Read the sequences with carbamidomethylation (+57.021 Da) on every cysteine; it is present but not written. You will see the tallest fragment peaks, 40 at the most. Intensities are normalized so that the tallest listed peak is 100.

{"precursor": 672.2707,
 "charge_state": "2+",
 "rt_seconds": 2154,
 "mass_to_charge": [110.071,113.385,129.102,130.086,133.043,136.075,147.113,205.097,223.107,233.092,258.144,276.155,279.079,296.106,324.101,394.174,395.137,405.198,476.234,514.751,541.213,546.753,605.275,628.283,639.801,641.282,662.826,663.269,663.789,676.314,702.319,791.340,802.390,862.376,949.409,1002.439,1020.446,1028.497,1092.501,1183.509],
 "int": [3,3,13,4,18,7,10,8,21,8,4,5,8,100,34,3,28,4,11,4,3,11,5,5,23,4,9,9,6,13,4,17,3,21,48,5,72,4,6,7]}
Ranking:
- CYASADAEAEEK	99%
Elemental formula: C54H82N14O24S; Monoisotopic mass: 1342.5347 Da; Share of listed intensity explained: 76%; Measured neutral mass: 1342.527 Da; Order taken from the database: none
Assignments:
147.113  y1+
276.155  y2+
405.198  y3+
476.234  y4+
605.275  y5+
676.314  y6+
791.340  y7+
862.376  y8+
949.409  y9+
1020.446  y10+
1183.509  y11+
324.101  b2+
395.137  b3+
129.102  y1-H2O+
130.086  y1-NH3+
258.144  y2-H2O+
1002.439  y10-H2O+
133.043  a1+
296.106  a2+
663.269  prec-H2O++
136.075  Imm-Y

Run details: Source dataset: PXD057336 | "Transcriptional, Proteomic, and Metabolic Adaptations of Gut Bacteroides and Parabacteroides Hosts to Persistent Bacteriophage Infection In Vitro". Enzymatic digestion was performed using trypsin. The fragmentation method was HCD, and the measurements were made on Orbitrap Exploris 480.